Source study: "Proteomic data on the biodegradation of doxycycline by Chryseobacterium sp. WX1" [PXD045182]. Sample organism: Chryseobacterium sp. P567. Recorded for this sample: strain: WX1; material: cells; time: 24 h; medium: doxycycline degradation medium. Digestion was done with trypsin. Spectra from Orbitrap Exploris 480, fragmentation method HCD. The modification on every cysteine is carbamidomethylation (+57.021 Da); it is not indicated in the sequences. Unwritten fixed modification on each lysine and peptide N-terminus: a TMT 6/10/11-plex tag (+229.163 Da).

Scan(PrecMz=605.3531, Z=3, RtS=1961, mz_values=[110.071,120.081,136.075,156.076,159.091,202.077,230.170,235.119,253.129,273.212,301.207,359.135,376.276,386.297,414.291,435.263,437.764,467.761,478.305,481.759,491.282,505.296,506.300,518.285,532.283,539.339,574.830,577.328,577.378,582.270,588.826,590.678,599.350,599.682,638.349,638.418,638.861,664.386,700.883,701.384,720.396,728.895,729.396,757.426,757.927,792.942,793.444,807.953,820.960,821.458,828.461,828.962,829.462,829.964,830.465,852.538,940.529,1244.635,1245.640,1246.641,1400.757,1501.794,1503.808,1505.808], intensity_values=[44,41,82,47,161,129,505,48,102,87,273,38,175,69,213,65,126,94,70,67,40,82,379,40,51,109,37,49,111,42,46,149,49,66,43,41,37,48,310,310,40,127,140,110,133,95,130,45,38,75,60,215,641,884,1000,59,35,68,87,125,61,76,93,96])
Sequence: ALPATQETLVYK plus a sodium ion in place of a proton (+21.982 Da), site not determined (90%)
Protein: DUF2911 domain-containing protein (EU348_02765, A0A411DID1) | Residues: 141-152 | Precursor neutral mass: 1813.037 Da
Fragment matches: {"cleaved tag": 230.170, "y10^2 13C": 701.384, "y10^2": 700.883, "b1": 301.207, "b2": 414.291, "y1": 376.276, "y11^2 13C": 757.927, "y11^2": 757.426, "y2": 539.339, "a1": 273.212, "Imm-Y": 136.075, "a2": 386.297, "precursor-NH3^3": 599.682, "y10": 1400.757, "y5": 852.538, "precursor-H2O^3": 599.350}